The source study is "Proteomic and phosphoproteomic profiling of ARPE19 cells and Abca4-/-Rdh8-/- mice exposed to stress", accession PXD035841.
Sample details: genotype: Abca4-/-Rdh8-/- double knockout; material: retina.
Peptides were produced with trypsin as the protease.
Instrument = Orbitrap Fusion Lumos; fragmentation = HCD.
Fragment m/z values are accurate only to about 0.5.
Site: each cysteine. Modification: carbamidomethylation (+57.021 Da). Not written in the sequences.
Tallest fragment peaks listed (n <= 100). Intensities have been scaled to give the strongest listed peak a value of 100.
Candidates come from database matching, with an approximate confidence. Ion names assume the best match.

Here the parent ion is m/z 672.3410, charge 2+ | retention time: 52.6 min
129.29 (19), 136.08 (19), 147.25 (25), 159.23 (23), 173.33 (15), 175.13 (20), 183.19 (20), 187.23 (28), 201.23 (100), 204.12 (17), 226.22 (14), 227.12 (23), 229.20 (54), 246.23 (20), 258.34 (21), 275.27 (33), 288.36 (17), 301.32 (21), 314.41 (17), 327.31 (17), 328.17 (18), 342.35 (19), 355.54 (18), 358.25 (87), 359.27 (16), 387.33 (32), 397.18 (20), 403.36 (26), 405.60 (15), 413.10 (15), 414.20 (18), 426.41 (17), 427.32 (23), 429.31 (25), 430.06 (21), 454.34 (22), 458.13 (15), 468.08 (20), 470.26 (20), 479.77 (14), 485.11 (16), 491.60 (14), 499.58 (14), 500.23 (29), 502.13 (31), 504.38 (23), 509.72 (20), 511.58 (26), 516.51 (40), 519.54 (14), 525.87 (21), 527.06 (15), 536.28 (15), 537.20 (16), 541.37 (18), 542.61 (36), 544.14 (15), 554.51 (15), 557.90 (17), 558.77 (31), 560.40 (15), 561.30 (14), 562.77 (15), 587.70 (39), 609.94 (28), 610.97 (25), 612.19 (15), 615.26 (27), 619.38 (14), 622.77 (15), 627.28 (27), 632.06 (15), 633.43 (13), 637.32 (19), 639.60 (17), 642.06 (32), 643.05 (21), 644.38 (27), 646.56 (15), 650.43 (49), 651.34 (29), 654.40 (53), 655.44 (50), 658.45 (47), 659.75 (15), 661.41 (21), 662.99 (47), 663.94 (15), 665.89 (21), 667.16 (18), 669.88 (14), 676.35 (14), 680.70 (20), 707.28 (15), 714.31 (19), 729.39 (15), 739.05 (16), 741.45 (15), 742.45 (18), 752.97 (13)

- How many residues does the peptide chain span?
  The peptide has 14 residues.

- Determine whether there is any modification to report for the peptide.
  The answer is no.

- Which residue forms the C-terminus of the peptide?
  Lysine [K].

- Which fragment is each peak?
  201.23 = a2 | 358.25 = b3 | 229.20 = b2 | 658.45 = y7 | 516.51 = y5 | 275.27 = y3 | 500.23 = b5 | 187.23 = y2-NH3 | 615.26 = b6 | 403.36 = y4 | 147.25 = y1 | 429.31 = b4 | 204.12 = y2 | 359.27 = b3 isotope

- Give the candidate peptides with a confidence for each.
  DLEAADAAALQAGK
Assignment confidence: 0.99
Alternative assignments: none in contention

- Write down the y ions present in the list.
  y1, y2, y3, y4, y5 and y7.

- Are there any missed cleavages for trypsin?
  Count: 0.

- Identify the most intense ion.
  That peak, m/z 201.23, is a2: the first 2 residues (DL), charge 1+, minus CO.

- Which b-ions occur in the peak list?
  b2, b3, b4, b5 and b6.